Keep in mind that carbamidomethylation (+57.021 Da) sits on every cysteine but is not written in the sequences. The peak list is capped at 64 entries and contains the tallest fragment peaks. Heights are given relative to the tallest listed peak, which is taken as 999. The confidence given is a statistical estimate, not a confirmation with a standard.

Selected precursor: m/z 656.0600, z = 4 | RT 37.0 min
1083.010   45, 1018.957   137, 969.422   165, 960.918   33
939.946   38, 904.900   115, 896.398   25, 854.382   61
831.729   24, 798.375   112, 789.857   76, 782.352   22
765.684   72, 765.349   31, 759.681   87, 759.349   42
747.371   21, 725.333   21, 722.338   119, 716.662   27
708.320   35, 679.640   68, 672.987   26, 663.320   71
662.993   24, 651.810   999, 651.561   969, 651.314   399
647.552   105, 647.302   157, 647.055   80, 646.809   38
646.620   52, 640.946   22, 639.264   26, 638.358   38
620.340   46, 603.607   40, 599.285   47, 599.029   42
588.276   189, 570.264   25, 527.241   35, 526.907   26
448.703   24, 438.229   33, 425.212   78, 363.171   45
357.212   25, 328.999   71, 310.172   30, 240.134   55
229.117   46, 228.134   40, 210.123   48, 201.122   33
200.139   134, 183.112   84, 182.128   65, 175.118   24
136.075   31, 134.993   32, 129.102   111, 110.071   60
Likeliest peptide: Q(deam)VVEKVETEYARYENGHYSYR
Match confidence: toss-up
Runners-up: QVVEKVETEYARYENGHYSYR as its M+1 isotope (toss-up)
Deamidation and a 13C precursor both add about 1 Da.
Taxon: Homo sapiens | Observed mass: 2620.211 Da
Explained peaks for the leading candidate:
ion	m/z
y1	175.118
y3	425.212
y4	588.276
y5	725.333
y5(2+)	363.171
y6	782.352
y7	896.398
y7(2+)	448.703
y11(2+)	708.320
y12(2+)	789.857
y12(3+)	526.907
y13(2+)	854.382
y14(2+)	904.900
y14(3+)	603.607
y15(2+)	969.422
y15(3+)	646.620
y16(2+)	1018.957
y16(3+)	679.640
y17(2+)	1083.010
y17(3+)	722.338
y18(3+)	765.349
y19(3+)	798.375
y19(4+)	599.029
b2	229.117
y4-H2O	570.264
b3-H2O	310.172
b16-H2O(2+)	939.946
a2	201.122
prec-H2O(4+)	651.561
prec-NH3(4+)	651.810
int(VEK)	357.212
imm H	110.071
imm Y	136.075
y12(3+)+i	527.241
y19(4+)+i	599.285
y18(3+)+i	765.684

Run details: Sample organism: Homo sapiens. Enzyme used for proteolysis: trypsin. Fragmentation by HCD.